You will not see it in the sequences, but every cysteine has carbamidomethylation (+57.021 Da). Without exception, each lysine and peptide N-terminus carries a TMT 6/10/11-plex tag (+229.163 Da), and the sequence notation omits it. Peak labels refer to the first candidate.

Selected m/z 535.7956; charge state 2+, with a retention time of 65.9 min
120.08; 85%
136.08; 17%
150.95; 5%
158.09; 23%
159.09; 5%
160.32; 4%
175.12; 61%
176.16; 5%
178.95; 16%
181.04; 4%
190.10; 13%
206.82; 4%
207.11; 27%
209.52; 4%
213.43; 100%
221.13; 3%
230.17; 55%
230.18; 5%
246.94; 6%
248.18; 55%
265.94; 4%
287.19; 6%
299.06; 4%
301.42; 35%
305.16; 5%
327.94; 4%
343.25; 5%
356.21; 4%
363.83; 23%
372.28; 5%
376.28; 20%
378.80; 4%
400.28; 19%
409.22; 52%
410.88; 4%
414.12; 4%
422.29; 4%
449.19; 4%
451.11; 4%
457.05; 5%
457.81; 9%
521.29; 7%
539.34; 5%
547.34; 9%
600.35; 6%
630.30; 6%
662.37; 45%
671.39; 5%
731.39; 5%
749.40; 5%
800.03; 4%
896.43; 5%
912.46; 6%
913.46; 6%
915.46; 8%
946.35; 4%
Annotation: immonium F 120.08, y1-NH3 158.09, y1 175.12, intact tag 230.17, b1 287.19, y2-NH3 305.16, a2 372.28, b2 400.28, y3 409.22, b3 547.34, b4 662.37, b5-H2O 731.39, b5 749.40
First choice: GLFDSFR [95%]
Modifications: only the fixed ones; Calculated mass: 1069.5759 Da; Error: +0.7 ppm; Bond coverage: 6 of 6; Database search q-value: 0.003; Protein match: Biorientation of chromosomes in cell division protein 1 (Bod1, Q5SQY2); Protein positions: 51-57; Neutral mass: 1069.577 Da; Residues the ladder does not order: none

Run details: Species sampled: Mus musculus. The sample: run type: fraction series; material: hippocampus; time: 12 months of age; extract: RIPA-insoluble fraction (8 M urea, 2% SDS); tmt mix: wild type and N40K transgenic; fraction: 25. Protein cleavage by trypsin. Tandem mass spectra were obtained on Q Exactive HF by means of HCD fragmentation.